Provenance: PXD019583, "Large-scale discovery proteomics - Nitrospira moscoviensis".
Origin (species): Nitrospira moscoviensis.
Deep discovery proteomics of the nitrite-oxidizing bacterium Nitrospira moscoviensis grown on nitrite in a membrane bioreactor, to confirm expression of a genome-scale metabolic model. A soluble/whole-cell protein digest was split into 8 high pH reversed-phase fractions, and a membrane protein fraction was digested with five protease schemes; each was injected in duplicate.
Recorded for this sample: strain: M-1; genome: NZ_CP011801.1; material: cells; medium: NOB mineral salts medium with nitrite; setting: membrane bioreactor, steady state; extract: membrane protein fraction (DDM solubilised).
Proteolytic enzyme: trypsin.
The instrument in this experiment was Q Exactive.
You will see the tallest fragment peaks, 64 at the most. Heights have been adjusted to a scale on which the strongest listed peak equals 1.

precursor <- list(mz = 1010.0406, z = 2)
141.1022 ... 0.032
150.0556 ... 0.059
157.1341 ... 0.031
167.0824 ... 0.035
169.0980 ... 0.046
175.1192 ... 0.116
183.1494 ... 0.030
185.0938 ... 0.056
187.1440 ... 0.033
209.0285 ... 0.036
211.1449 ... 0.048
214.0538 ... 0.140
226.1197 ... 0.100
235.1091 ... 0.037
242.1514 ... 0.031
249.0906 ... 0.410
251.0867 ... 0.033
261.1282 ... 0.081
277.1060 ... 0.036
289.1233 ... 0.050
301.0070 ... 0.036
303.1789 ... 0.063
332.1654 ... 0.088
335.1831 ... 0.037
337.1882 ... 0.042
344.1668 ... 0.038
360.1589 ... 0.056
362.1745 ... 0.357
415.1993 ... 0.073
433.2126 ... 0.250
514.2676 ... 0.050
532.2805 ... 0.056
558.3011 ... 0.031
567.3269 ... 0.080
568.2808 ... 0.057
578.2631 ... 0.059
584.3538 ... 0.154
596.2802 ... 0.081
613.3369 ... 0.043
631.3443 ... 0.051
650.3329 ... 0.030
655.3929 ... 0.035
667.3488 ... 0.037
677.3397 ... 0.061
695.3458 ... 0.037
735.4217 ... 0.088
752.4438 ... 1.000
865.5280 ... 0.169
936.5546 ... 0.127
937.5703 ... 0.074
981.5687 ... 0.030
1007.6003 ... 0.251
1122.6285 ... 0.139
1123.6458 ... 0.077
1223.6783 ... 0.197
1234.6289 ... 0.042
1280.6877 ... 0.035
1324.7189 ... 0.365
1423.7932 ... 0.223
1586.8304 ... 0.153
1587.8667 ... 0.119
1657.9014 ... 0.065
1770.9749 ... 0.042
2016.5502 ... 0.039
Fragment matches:
y1+ 175.1192
y2+ 303.1789
y5+ 584.3538
y6+ 655.3929
y7+ 752.4438
y8+ 865.5280
y9+ 936.5546
y10+ 1007.6003
y11+ 1122.6285
y12+ 1223.6783
y13+ 1324.7189
y14+ 1423.7932
y16+ 1657.9014
y17+ 1770.9749
b2+ 249.0906
b3+ 362.1745
b4+ 433.2126
b5+ 596.2802
b6+ 695.3458
y5-NH3+ 567.3269
y7-NH3+ 735.4217
b2-CH4SO+ 185.0938
b3-H2O+ 344.1668
b4-H2O+ 415.1993
b5-CH4SO+ 532.2805
b5-H2O+ 578.2631
b6-CH4SO+ 631.3443
b6-H2O+ 677.3397
a5+ 568.2808
a6+ 667.3488
internal PA-CO 141.1022
internal PA 169.0980
internal IP-CO 183.1494
internal IP 211.1449
internal AY 235.1091
internal LQ 242.1514
internal M(+15.99)L 261.1282
internal M(+15.99)LA 332.1654
internal PAPA 337.1882
Peptide: TM(+15.99)LAYVTTDAAIPAPALQR (confidence 0.99)
Mods: oxidation on M2
Mass error: +7.9 ppm
Matched intensity: 79%
From protein: Arginine biosynthesis bifunctional protein ArgJ (argJ, A0A0K2GBD1)
Residues: 187-205
Measured neutral mass: 2018.067 Da
Specificity: one end was not made by the enzyme